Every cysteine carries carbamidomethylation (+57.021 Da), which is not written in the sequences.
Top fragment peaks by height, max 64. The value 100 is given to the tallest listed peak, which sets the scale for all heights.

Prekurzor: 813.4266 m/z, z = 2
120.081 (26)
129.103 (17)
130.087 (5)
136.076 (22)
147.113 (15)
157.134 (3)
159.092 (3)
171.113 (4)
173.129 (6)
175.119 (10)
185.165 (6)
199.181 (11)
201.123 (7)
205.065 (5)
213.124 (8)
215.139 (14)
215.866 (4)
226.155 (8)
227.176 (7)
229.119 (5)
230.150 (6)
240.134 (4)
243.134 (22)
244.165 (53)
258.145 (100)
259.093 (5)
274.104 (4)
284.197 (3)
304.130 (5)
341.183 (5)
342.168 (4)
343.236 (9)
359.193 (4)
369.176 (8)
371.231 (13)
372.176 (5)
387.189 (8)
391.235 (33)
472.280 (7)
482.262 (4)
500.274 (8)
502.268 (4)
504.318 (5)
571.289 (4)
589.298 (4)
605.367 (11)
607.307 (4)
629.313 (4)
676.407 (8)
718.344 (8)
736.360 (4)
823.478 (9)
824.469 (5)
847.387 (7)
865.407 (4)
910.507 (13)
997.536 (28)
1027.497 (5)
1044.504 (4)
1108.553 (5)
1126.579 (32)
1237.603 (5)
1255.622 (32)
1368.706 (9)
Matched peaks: 258.145 -> b3, 244.165 -> y2, 391.235 -> y3, 1126.579 -> y10, 1255.622 -> y11, 997.536 -> y9, 120.081 -> imm F, 243.134 -> internal LE, 129.103 -> y1-H2O, 147.113 -> y1, 215.139 -> internal TL, 371.231 -> b4, 910.507 -> y8, 605.367 -> y5, 199.181 -> internal LL-CO, 823.478 -> y7, 1368.706 -> y12, 343.236 -> a4, 676.407 -> y6, 500.274 -> b5, 226.155 -> y2-H2O, 227.176 -> internal LL, 472.280 -> a5, 230.150 -> a3, 259.093 -> internal EE, 372.176 -> internal LEE, 1237.603 -> y11-H2O, 504.318 -> y4, 130.087 -> y1-NH3, 482.262 -> b5-H2O, 240.134 -> b3-H2O, 171.113 -> internal GL, 629.313 -> b6, 284.197 -> internal GLL
Hits:
* SGLLEESSFATLFPK [99%]
Calculated monoisotopic mass: 1624.8348 Da; Mass error: +2.3 ppm; Bond coverage: 12 of 14; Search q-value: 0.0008; Protein: KRR-R motif-containing protein 1 (Esi_0021_0005, D7FR23); Measured neutral mass: 1624.839 Da; Stretches of unproven order: S1-L3

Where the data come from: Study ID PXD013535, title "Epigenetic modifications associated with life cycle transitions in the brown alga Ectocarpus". Source species: Ectocarpus siliculosus. Experimental condition: strain: Ec32; material: histones from isolated nuclei; extract: acid-extracted histones, SDS-PAGE gel band, protease digest. The protein sample was treated with trypsin for digestion. The instrument in this experiment was Q Exactive HF-X; ions were fragmented by HCD.